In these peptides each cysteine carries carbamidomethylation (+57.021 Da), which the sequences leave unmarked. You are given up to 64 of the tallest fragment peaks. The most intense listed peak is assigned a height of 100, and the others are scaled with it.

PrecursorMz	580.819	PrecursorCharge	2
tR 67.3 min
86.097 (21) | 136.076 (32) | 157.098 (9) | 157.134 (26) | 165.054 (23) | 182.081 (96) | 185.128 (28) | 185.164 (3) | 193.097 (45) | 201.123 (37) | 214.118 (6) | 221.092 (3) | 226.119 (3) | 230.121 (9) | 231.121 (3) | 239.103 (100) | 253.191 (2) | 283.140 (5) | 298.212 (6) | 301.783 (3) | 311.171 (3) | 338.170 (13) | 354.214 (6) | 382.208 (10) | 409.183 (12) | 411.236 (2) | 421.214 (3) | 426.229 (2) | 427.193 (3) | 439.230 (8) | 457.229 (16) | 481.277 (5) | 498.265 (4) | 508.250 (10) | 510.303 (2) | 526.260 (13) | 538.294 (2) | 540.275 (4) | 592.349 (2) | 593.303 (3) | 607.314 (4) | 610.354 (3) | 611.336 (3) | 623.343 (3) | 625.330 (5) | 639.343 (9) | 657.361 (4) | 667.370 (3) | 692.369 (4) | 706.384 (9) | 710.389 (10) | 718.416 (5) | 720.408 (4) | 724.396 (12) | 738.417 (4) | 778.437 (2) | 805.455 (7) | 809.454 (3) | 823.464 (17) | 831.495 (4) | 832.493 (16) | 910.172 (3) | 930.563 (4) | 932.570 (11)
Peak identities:
y1 +Y 182.08
y2 +G 239.10
y3 +V 338.17
b2 +AI 185.13
b3 +L 298.21
b7 610.35
b8 +G 667.37
b9 +G 724.40
b10 +V 823.46
y2-H2O 221.09
b7-H2O 592.35
b9-H2O 706.38
b10-H2O 805.46
a2 157.13
internal-GV 157.10
internal-LS 201.12
internal-GGV 214.12
internal-GPA 226.12
internal-GPAG 283.14
internal-PAGGV 382.21
internal-PAGGVV 481.28
imm L/I 86.10
imm Y 136.08
Match: AILSGPAGGVVGY, secure, 99%
Mods: none; Theoretical neutral mass: 1159.6237 Da; Share of listed intensity explained: 62%; Protein: 5-oxoprolinase (SMACR_03136, A0A8S8ZXX1); Protein's organism: Sordaria macrospora; Residues the ladder does not order: A1-I2, S4-A7

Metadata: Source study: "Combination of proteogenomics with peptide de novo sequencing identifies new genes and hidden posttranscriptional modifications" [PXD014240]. This sample is of Sordaria macrospora origin. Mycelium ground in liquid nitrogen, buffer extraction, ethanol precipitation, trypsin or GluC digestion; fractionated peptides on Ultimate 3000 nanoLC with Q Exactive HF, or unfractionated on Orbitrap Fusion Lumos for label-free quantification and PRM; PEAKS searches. The sample: strain: R19027 (wild type); genotype: wild type; genome: PRJNA391581; material: mycelium; time: 7 days; medium: BMM liquid medium; method: trypsin digestion, pH 8. Digested with trypsin.